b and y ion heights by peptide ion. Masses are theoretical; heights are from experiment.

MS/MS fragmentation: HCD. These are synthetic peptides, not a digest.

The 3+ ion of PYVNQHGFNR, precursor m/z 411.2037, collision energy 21
MZ 175.119 INT 0.033 [y1]
MZ 261.123 INT 0.144 [b2]
MZ 315.659 INT 0.085 [y5 2+]
MZ 370.180 INT 0.162 [b6 2+]
MZ 398.690 INT 0.056 [b7 2+]
MZ 436.230 INT 0.067 [y3]
MZ 436.710 INT 0.131 [y7 2+]
MZ 474.235 INT 0.048 [b4]
MZ 486.244 INT 0.844 [y8 2+]
MZ 493.252 INT 0.312 [y4]
MZ 567.776 INT 1.000 [y9 2+]
MZ 602.293 INT 0.052 [b5]
MZ 630.311 INT 0.079 [y5]

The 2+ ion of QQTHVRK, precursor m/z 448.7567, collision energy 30
MZ 147.113 INT 0.458 [y1]
MZ 257.124 INT 0.060 [b2]
MZ 270.174 INT 0.200 [y4 2+]
MZ 303.214 INT 0.197 [y2]
MZ 320.698 INT 0.159 [y5 2+]
MZ 375.704 INT 1.000 [b6 2+]
MZ 402.282 INT 0.319 [y3]
MZ 539.341 INT 0.304 [y4]
MZ 640.389 INT 0.688 [y5]
MZ 768.448 INT 0.048 [y6]

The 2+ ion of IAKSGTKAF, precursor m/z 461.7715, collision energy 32
MZ 166.086 INT 0.543 [y1]
MZ 185.128 INT 0.346 [b2]
MZ 237.123 INT 0.264 [y2]
MZ 365.218 INT 0.161 [y3]
MZ 369.711 INT 0.652 [y7 2+]
MZ 379.232 INT 0.161 [b8 2+]
MZ 400.255 INT 0.131 [b4]
MZ 405.229 INT 0.396 [y8 2+]
MZ 523.287 INT 0.237 [y5]
MZ 558.325 INT 0.080 [b6]
MZ 610.320 INT 1.000 [y6]
MZ 686.420 INT 0.083 [b7]
MZ 738.414 INT 0.565 [y7]
MZ 809.452 INT 0.429 [y8]

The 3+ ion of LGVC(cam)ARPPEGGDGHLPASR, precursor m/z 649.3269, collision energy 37
MZ 171.113 INT 0.183 [b2]
MZ 175.119 INT 0.279 [y1]
MZ 262.151 INT 0.015 [y2]
MZ 340.696 INT 0.035 [y6 2+]
MZ 369.206 INT 0.035 [y7 2+]
MZ 430.241 INT 1.000 [y4]
MZ 483.741 INT 0.038 [y10 2+]
MZ 543.325 INT 0.324 [y5]
MZ 596.789 INT 0.063 [y12 2+]
MZ 645.315 INT 0.185 [y13 2+]
MZ 657.350 INT 0.121 [b6]
MZ 702.328 INT 0.096 [b14 2+]
MZ 723.366 INT 0.062 [y14 2+]
MZ 737.405 INT 0.372 [y7]
MZ 758.870 INT 0.219 [b15 2+]
MZ 758.884 INT 0.219 [y15 2+]
MZ 838.900 INT 0.618 [y16 2+]
MZ 888.434 INT 0.199 [y17 2+]
MZ 909.454 INT 0.056 [y9]
MZ 916.945 INT 0.729 [y18 2+]
MZ 966.475 INT 0.092 [y10]
MZ 980.498 INT 0.030 [b9]
MZ 1192.571 INT 0.051 [y12]
MZ 1209.568 INT 0.104 [b12]
MZ 1266.590 INT 0.176 [b13]
MZ 1289.623 INT 0.156 [y13]

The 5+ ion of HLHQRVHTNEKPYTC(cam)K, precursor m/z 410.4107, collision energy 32
MZ 147.113 INT 0.236 [y1]
MZ 194.608 INT 0.143 [b3 2+]
MZ 251.150 INT 0.828 [b2]
MZ 303.504 INT 0.152 [b7 3+]
MZ 307.143 INT 0.676 [y2]
MZ 334.657 INT 0.459 [y5 2+]
MZ 336.688 INT 0.176 [b5 2+]
MZ 337.186 INT 0.511 [b8 3+]
MZ 375.200 INT 0.281 [b9 3+]
MZ 386.222 INT 0.174 [b6 2+]
MZ 408.191 INT 0.717 [y3]
MZ 418.215 INT 0.215 [b10 3+]
MZ 454.752 INT 0.566 [b7 2+]
MZ 516.268 INT 0.199 [b4]
MZ 520.247 INT 0.188 [y8 2+]
MZ 562.297 INT 0.209 [b9 2+]
MZ 571.254 INT 0.526 [y4]
MZ 626.818 INT 0.289 [b10 2+]
MZ 668.307 INT 1.000 [y5]
MZ 771.437 INT 0.179 [b6]

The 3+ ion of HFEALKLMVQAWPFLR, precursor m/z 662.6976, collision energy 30
MZ 175.119 INT 0.280 [y1]
MZ 243.111 INT 0.304 [b4 2+]
MZ 285.135 INT 0.461 [b2]
MZ 420.242 INT 0.123 [b7 2+]
MZ 485.214 INT 0.129 [b4]
MZ 485.763 INT 0.085 [b8 2+]
MZ 532.324 INT 1.000 [y4]
MZ 535.297 INT 0.082 [b9 2+]
MZ 598.298 INT 0.378 [b5]
MZ 634.845 INT 0.127 [b11 2+]
MZ 694.897 INT 0.208 [y11 2+]
MZ 718.404 INT 0.645 [y5]
MZ 726.393 INT 0.433 [b6]
MZ 789.441 INT 0.800 [y6]
MZ 917.499 INT 0.959 [y7]
MZ 1016.568 INT 0.439 [y8]
MZ 1147.608 INT 0.418 [y9]